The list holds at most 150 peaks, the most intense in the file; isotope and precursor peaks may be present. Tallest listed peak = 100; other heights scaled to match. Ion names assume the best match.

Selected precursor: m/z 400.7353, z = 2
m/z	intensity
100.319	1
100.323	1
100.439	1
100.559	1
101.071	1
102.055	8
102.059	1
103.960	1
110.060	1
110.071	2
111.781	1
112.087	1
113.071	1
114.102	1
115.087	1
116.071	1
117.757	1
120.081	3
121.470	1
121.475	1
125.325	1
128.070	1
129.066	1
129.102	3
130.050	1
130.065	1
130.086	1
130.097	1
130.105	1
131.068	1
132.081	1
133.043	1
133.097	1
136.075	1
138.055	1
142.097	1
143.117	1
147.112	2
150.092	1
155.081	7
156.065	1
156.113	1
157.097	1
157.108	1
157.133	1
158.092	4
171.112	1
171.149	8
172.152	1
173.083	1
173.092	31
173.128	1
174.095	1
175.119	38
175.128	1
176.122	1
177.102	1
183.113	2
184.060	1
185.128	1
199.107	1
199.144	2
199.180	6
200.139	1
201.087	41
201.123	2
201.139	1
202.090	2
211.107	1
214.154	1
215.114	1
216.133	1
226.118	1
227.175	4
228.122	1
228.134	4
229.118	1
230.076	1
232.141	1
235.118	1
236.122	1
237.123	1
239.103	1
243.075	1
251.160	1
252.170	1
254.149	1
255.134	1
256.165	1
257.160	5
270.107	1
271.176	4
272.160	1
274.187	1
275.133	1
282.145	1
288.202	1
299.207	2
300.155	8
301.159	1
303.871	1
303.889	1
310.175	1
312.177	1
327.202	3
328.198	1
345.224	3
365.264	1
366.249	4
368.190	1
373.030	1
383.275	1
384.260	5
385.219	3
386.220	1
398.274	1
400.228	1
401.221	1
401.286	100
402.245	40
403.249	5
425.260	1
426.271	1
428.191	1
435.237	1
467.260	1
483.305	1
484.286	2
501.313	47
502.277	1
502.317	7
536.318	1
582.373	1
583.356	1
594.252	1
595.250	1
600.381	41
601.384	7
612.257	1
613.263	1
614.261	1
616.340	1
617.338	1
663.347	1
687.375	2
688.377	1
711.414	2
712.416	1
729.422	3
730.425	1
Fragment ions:
- y1, 175.119
- y2, 274.187
- y3, 345.224
- y5, 501.313
- y5++, 251.160
- y6, 600.381
- y7, 729.422
- b2, 201.087
- b3, 300.155
- y1-H2O, 157.108
- y1-NH3, 158.092
- y2-NH3, 257.160
- y3-NH3, 328.198
- y4-NH3, 385.219
- y5-NH3, 484.286
- y6-NH3, 583.356
- y7-H2O, 711.414
- b3-H2O, 282.145
- a2, 173.092
- a3, 272.160
- GA-CO internal, 101.071
- GA internal, 129.066
- VG-CO internal, 129.102
- AV-CO internal, 143.117
- VG internal, 157.097
- AV internal, 171.112
- VV-CO internal, 171.149
- VV internal, 199.144
- EV-CO internal, 201.123
- EV-H2O internal, 211.107
- VGA internal, 228.134
- EV internal, 229.118
- VVG internal, 256.165
- VVGA internal, 327.202
- immonium E, 102.055
- immonium R-NH3, 112.087
- VV-CO internal M+1, 172.152
- a2 M+1, 174.095
- y1 M+1, 176.122
- b2 M+1, 202.090
- b3 M+1, 301.159
- y4-NH3 M+1, 386.220
- y5 M+1, 502.317
- y6 M+1, 601.384
- y7-H2O M+1, 712.416
- y7 M+1, 730.425
Rank 1: AEVVGAVR [confident]
Elemental formula: C34H61N11O11
Matched intensity: 56%
Cleavages seen: 6 of 7
Protein's organism: Homo sapiens
Order not shown by the fragments: V4-G5

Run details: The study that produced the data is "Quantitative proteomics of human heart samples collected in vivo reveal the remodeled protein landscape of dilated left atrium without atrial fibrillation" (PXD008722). The sample is from Homo sapiens. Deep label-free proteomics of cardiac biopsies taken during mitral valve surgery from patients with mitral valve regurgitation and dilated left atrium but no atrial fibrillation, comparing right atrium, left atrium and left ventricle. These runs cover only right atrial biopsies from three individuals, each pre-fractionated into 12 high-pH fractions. Sample details: material: right atrium biopsy; clinical group: mitral valve regurgitation; fraction: 2. Digest: trypsin. Measured on Q Exactive (HCD).